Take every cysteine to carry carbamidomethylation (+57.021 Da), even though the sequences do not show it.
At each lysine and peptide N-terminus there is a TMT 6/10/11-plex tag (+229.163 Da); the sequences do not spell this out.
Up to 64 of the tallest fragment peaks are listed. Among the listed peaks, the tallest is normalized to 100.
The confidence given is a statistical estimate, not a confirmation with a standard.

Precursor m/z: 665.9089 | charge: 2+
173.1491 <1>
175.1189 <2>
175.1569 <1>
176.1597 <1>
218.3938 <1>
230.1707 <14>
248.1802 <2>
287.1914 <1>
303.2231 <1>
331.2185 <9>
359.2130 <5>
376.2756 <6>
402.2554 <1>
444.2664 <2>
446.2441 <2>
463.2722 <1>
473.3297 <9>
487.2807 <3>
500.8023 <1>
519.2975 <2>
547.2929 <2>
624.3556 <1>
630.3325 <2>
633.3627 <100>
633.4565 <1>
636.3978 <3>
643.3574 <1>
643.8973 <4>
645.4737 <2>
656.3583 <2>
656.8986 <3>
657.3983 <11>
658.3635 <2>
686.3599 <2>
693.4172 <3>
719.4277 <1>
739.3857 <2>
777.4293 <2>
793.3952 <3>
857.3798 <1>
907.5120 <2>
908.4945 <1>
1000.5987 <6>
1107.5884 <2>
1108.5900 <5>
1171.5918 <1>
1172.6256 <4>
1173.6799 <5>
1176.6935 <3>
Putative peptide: TPEEIRK - 0.75; TPEELRK - 0.10
Peak annotations, taking the likeliest candidate: 230.1707 [tag ion] | 303.2231 [a1] | 331.2185 [b1] | 376.2756 [y1] | 500.8023 [y6(2+)] | 656.8986 [parent-H2O(2+)] | 657.3983 [parent-NH3(2+)] | 658.3635 [a4] | 686.3599 [b4] | 1000.5987 [y6]

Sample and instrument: Sample origin: Rattus norvegicus. The peptides result from digestion with trypsin. These are HCD spectra acquired on Q Exactive HF.